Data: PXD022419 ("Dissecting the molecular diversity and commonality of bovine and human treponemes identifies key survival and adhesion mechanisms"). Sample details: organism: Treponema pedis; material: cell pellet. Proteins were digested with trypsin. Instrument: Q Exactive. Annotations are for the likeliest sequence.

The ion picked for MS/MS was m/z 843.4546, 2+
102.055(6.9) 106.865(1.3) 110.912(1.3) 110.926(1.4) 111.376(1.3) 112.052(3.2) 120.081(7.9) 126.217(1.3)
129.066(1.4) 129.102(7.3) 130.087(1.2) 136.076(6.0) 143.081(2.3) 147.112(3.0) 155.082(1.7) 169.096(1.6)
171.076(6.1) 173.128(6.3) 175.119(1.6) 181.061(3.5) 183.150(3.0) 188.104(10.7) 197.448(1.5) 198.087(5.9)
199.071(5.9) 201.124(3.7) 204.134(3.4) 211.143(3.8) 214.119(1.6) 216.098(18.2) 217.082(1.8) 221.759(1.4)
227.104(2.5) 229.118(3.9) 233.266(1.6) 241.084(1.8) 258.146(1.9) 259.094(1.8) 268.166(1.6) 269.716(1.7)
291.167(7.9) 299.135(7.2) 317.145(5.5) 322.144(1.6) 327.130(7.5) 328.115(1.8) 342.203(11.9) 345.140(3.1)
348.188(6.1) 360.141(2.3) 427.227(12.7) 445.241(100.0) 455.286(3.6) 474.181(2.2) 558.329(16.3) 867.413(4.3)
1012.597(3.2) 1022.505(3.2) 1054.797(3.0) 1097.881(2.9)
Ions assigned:
  147.112 y1
  204.134 y2
  291.167 y3
  348.188 y4
  445.241 y5
  558.329 y6
  1012.597 y10
  216.098 b2
  345.140 b3
  474.181 b4
  129.102 y1-H2O
  130.087 y1-NH3
  427.227 y5-H2O
  198.087 b2-H2O
  199.071 b2-NH3
  327.130 b3-H2O
  328.115 b3-NH3
  188.104 a2
  317.145 a3
  155.082 PG internal
  173.128 SL-CO internal
  183.150 LP-CO internal
  201.124 SL internal
  211.143 LP internal
  217.082 ES internal
  229.118 LD internal
  241.084 EE-H2O internal
  259.094 EE internal
  268.166 LPG internal
  299.135 PGSG internal
  342.203 LLD internal
  360.141 TEE internal
  455.286 LLDL internal
  102.055 imm E
First choice: NTEESLLDLLLPGSGK 0.99
PTMs: none
Chemical formula: C73H124N18O27
Monoisotopic mass: 1684.8883 Da
Error: +3.7 ppm
Explained intensity: 81%
Backbone bonds with an ion: 10 of 15
Order taken from the database: N1-T2, S5-L6, L7-L10